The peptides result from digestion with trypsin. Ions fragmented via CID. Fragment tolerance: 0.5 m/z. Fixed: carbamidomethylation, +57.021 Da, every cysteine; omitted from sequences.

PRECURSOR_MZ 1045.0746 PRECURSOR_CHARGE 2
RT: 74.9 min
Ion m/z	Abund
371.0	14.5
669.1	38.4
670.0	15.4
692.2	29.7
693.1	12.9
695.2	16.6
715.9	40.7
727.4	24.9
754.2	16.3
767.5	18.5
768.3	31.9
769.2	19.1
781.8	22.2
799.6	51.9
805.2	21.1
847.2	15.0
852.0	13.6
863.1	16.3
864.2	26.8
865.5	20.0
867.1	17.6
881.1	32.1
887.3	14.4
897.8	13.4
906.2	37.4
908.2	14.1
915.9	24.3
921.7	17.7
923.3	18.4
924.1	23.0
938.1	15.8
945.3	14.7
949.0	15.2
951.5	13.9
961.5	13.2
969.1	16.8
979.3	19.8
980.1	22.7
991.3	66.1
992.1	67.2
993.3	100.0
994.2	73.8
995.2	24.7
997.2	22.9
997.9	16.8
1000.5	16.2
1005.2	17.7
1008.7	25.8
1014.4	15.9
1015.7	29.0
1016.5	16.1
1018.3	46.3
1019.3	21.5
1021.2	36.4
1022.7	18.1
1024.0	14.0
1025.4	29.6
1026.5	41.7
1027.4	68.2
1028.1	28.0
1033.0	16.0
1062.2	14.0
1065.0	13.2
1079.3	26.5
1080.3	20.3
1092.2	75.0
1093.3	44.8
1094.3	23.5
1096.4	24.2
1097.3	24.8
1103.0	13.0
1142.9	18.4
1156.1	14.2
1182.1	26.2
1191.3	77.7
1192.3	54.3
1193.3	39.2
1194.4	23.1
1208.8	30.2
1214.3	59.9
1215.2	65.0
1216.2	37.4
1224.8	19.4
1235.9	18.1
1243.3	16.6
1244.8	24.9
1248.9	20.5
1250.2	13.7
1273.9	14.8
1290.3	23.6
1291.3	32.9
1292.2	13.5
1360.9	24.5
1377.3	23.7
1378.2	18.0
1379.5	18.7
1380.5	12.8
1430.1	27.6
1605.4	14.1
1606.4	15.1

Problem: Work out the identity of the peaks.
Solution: 692.2 is y_6, 805.2 is y_7 +L, 906.2 is y_8 +T, 993.3 is y_9 +S, 1092.2 is y_10 +V, 1191.3 is y_11 +V, 1290.3 is y_12 +V, 371.0 is b_3 +LQE, 997.2 is b_9, 1096.4 is b_10 +V, 695.2 is b_6-NH3, 1079.3 is b_10-NH3, 1379.5 is b_13-H2O, 693.1 is y_6 M+1, 994.2 is y_9 M+1, 1080.3 is b_10-NH3 M+1, 1093.3 is y_10 M+1, 1192.3 is y_11 M+1

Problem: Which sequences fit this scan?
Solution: LQELNNSVVVSTLTTELTK
Match confidence: very strong
Also possible: none close

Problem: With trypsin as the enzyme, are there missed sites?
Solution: No missed cleavages.

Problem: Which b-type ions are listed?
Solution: b3, b9 and b10.

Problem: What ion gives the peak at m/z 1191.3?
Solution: The peak at m/z 1191.3 comes from y_11, that is, the last 11 residues (VVSTLTTELTK), charge 1+.